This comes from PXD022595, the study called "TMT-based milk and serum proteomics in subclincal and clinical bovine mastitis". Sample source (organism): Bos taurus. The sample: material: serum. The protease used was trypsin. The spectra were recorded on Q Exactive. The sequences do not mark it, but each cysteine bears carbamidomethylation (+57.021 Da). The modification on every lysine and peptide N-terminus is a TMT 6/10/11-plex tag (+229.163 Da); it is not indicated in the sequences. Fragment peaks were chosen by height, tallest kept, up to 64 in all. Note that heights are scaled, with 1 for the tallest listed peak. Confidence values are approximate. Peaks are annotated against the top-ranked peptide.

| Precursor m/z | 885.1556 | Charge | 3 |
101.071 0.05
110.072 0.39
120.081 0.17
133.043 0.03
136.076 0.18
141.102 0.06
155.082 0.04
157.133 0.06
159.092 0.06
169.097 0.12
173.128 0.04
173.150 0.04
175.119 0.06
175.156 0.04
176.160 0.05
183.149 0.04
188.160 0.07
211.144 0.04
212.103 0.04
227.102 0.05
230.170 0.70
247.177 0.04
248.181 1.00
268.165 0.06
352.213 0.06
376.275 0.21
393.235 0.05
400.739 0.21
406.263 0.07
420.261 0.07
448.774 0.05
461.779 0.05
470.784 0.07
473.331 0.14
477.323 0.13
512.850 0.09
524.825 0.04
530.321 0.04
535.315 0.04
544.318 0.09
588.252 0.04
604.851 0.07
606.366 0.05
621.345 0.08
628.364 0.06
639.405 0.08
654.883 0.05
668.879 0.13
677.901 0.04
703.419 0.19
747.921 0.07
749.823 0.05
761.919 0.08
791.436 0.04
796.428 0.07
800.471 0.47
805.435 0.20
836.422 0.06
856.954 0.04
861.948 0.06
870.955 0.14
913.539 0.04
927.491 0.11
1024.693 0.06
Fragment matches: [(101.071, "imm Q"), (136.076, "imm Y"), (159.092, "imm W"), (230.170, "intact tag"), (352.213, "y4 2+"), (376.275, "y1"), (393.235, "b1"), (400.739, "y5 2+"), (477.323, "y2"), (604.851, "b6 2+"), (606.366, "y3"), (621.345, "b3"), (668.879, "b7 2+"), (703.419, "y4"), (761.919, "b8 2+"), (796.428, "b9-H2O 2+"), (800.471, "y5"), (805.435, "b9 2+"), (861.948, "b10-H2O 2+"), (870.955, "b10 2+"), (927.491, "b11 2+")]
Rank 1: YLDKTEQWSMLPPETK
Confidence: confident, 99%
Elemental formula: C113[13C]12H196N23[15N]3O34S
Error: +0.3 ppm
Matched intensity: 47%
Bonds covered: 12 of 15
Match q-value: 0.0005
Precursor neutral mass: 2652.445 Da